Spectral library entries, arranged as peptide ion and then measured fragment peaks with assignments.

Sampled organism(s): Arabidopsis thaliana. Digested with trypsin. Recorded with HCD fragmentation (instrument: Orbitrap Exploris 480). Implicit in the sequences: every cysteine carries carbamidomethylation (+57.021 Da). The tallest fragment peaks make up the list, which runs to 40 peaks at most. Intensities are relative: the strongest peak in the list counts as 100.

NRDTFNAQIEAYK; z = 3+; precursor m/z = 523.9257
120.079   100 (F immonium);
129.100   64 (y1-H2O);
130.084   20 (y1-NH3);
136.074   30 (Y immonium);
143.117   11;
147.111   34 (y1);
169.094   14;
201.084   11 (internal EA);
201.120   12;
226.116   23;
228.133   17;
271.138   13;
291.370   10;
310.172   19 (y2);
354.166   14;
381.209   15 (y3);
420.993   11;
440.740   37;
487.214   33 (b4);
489.269   32;
492.236   17 (y4-H2O);
510.252   21 (y4);
547.290   61;
623.331   28 (y5);
634.285   36 (b5);
686.134   12;
748.327   29 (b6);
749.318   12;
752.383   12;
776.398   19;
783.424   31;
819.372   15;
977.527   16;
1489.621   12
ID confidence: 99%